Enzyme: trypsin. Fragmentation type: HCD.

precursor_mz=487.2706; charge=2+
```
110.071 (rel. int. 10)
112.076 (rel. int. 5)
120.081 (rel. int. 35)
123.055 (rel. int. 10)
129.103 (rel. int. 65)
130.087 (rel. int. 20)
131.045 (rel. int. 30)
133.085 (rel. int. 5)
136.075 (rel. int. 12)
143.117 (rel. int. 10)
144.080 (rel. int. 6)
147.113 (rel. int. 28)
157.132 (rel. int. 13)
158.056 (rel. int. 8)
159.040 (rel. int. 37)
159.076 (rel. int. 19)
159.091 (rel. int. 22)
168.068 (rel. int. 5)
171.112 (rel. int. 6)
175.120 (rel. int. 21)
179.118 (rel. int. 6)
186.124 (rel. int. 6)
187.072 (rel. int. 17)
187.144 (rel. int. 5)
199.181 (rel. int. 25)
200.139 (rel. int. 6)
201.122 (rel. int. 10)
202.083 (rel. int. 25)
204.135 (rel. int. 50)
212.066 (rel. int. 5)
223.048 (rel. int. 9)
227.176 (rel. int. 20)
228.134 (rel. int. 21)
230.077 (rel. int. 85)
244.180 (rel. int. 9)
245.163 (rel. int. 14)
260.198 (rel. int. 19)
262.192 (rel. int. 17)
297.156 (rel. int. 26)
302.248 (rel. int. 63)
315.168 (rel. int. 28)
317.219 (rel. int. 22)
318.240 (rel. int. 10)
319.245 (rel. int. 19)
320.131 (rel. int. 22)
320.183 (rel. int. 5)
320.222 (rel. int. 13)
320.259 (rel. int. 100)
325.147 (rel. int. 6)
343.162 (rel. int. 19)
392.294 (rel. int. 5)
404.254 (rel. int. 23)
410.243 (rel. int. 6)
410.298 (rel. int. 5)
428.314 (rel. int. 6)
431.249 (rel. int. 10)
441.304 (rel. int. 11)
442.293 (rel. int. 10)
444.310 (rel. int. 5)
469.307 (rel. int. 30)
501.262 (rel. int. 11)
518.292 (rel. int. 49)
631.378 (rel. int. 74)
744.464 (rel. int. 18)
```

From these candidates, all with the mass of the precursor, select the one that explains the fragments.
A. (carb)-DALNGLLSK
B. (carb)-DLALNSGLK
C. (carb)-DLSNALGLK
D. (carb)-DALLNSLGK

Selected: D, (carb)-DALLNSLGK.

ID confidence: 99%
Peak identities:
mz,ion
147.113,y1
204.135,y2
317.219,y3
404.254,y4
518.292,y5
631.378,y6
744.464,y7
159.040,b1
230.077,b2
343.162,b3
129.103,y1-H2O
130.087,y1-NH3
186.124,y2-H2O
212.066,b2-H2O
131.045,a1
202.083,a2
315.168,a3
143.117,int LG-CO
171.112,int LG
199.181,int LL-CO
200.139,int LN-CO
201.122,int SL
227.176,int LL
228.134,int LN